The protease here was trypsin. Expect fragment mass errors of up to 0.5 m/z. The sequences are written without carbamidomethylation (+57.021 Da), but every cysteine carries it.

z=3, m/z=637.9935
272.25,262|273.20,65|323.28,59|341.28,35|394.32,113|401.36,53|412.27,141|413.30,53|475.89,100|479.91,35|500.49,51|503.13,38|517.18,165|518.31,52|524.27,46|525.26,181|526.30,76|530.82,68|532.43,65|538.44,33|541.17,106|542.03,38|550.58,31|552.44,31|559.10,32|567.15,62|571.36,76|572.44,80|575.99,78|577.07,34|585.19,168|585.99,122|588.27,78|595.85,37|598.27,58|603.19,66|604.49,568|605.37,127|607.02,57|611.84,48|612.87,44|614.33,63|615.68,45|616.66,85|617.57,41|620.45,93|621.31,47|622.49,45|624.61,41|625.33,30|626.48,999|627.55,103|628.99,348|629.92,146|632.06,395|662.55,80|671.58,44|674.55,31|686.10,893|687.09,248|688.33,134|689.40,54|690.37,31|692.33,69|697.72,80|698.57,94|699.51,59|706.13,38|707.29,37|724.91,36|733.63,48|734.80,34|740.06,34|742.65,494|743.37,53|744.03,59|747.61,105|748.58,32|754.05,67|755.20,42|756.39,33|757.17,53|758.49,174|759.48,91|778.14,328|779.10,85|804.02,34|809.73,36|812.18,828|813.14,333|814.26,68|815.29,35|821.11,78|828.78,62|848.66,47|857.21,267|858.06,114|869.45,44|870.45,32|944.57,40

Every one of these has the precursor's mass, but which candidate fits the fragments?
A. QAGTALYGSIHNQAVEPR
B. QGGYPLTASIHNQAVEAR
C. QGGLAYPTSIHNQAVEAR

(A)

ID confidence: firm
Peaks accounted for:
- y2, 272.25
- b5-NH3, 412.27
- b5-NH3 iso1, 413.30
- y8 2+, 475.89
- b6-NH3, 525.26
- b6-NH3 iso1, 526.30
- y5, 571.36
- y11 2+, 604.49
- precursor-H2O 3+, 632.06
- y12 2+, 686.10
- y13 2+, 742.65
- b15-H2O 2+, 747.61
- y14 2+, 778.14
- b16-H2O 2+, 812.18
- y16 2+, 857.21